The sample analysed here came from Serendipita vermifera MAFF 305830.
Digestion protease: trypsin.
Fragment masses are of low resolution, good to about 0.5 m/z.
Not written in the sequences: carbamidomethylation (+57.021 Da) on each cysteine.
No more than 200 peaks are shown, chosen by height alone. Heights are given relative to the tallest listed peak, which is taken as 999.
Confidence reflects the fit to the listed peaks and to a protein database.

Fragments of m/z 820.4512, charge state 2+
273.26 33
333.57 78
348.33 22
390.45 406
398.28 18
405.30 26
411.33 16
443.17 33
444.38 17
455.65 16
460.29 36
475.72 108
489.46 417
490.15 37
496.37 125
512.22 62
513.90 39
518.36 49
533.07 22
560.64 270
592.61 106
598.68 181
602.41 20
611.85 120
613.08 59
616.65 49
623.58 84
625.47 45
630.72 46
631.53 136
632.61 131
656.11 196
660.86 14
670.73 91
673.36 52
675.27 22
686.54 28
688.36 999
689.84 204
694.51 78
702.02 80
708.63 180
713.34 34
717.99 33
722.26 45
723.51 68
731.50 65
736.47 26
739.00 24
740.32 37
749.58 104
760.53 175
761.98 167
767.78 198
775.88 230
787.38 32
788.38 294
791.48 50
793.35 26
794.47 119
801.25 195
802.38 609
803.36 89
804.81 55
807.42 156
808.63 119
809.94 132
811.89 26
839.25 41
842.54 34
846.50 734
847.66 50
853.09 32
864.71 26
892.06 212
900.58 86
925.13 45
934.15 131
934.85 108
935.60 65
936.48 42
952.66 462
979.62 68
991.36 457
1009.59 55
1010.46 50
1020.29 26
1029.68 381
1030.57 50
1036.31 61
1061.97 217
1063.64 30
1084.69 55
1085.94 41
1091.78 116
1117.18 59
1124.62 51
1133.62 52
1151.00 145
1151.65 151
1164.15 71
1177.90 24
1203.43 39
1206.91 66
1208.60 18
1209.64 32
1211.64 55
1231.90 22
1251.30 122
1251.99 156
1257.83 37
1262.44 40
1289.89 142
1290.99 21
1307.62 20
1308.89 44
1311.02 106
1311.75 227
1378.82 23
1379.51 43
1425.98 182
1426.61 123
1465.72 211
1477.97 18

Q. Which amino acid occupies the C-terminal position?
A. That is arginine (R).

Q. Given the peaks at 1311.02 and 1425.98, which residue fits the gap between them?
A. The interval measures 114.96 and matches aspartate (D), residue mass 115.03.

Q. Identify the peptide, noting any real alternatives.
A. TLDPLAEVLGAAVGASR (prob. 99%)

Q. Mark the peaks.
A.
ion	m/z
y8+	688.36
b9+	952.66
y5+	489.46
y4+	390.45
y11+	1029.68
y6+	560.64
b16+	1465.72
y14++	656.11
y15+	1425.98
b12+	1151.65
b14-H2O+	1289.89
y7+	631.53
y14+	1311.02
y10+	900.58
b10+	1009.59
y11+ iso1	1030.57
b15+	1378.82
b14-H2O+ iso1	1290.99

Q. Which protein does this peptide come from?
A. Probable electron transfer flavoprotein subunit alpha (M408DRAFT_14959, A0A0C2X0X1), residues 184 to 200.

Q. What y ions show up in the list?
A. y4, y5, y6, y7, y8, y10, y11, y14 and y15.